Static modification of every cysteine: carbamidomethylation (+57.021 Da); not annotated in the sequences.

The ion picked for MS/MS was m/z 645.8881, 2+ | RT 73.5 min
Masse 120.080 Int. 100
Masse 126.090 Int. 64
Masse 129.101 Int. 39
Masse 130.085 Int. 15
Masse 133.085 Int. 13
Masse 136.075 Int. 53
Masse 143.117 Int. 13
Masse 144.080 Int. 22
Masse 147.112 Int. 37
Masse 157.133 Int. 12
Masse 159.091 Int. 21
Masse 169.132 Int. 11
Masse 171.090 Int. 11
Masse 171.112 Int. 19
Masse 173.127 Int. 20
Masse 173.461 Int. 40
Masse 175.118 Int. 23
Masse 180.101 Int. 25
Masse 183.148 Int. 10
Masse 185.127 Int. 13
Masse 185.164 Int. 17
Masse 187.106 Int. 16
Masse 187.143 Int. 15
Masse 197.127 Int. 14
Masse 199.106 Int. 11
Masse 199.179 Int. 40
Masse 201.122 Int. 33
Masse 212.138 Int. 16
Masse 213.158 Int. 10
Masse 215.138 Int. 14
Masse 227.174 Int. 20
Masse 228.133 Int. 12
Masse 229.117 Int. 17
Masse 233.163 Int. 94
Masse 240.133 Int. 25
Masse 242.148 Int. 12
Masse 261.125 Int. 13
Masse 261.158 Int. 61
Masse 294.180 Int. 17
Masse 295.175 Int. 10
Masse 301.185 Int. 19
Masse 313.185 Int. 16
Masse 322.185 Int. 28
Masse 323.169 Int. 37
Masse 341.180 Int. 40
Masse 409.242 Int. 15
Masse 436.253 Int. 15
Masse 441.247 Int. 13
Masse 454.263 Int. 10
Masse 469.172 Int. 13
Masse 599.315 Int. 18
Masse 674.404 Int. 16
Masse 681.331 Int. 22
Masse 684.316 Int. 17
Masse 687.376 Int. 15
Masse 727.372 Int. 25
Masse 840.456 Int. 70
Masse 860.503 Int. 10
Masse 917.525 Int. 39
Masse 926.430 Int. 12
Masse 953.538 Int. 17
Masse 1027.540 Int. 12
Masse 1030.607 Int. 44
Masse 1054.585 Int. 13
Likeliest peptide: FLLGSVSLDIVK (0.90)
Mods: none; Theoretical neutral mass: 1289.7595 Da; Mass error: +1.7 ppm; Share of listed intensity explained: 29%; Neutral mass: 1289.762 Da; Order not shown by the fragments: F1-L2, S5-V6, S7-V11
Peak assignments:
immonium F 120.080
y1-H2O 129.101
y1-NH3 130.085
y1 147.112
a2 233.163
b2 261.158
y6 674.404
y8 860.503
y9 917.525
y10 1030.607

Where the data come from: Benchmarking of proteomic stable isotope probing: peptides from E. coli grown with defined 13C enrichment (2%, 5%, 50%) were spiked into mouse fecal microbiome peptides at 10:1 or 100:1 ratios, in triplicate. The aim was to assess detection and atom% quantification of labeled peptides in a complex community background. The digestion used trypsin. The measurements used Orbitrap Fusion as the mass spectrometer and HCD for fragmentation.